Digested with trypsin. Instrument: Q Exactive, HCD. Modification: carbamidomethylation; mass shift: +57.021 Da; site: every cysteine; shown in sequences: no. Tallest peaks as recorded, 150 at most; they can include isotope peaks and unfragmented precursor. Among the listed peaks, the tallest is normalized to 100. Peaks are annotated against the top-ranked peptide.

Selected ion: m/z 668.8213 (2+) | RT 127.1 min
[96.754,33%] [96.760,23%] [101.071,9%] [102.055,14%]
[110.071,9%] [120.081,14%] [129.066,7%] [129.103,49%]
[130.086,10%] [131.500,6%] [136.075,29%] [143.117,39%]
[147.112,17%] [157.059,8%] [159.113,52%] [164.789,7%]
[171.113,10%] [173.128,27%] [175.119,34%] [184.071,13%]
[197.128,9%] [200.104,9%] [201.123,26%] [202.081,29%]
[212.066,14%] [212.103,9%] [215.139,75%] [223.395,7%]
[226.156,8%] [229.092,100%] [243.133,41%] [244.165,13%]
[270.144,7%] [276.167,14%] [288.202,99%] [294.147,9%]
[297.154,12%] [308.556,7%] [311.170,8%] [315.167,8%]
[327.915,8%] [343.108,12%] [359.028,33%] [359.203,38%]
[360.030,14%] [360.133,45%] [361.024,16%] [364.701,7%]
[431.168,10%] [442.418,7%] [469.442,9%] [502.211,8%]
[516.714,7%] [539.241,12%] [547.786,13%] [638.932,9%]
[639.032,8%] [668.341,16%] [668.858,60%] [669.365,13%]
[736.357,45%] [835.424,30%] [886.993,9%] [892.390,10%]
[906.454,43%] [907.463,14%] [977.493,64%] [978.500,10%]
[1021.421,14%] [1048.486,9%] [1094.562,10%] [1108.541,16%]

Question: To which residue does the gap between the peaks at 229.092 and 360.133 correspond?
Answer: A gap of 131.041 fits methionine (M), residue mass 131.040.

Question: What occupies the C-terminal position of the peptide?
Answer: Arginine (R).

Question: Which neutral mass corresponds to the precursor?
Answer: In daltons, 1335.628, from (m/z − 1.00728) × 2.

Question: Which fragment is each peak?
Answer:
136.075	Imm-Y
175.119	y1
212.066	b2-NH3
229.092	b2
343.108	b3-NH3
359.203	y3
360.133	b3
431.168	b4
502.211	b5
736.357	y6
835.424	y7
906.454	y8
907.463	y8 isotope
977.493	y9
978.500	y9 isotope
1108.541	y10

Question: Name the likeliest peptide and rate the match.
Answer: NNMAAVYVDSPR (prob. 99%)

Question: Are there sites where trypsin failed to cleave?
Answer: No missed cleavages.

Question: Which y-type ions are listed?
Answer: y1, y3, y6, y7, y8, y9 and y10.

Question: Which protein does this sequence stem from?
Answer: Flavin-containing monooxygenase (TRIADDRAFT_50681, B3S5B7, Trichoplax adhaerens), residues 408 to 419.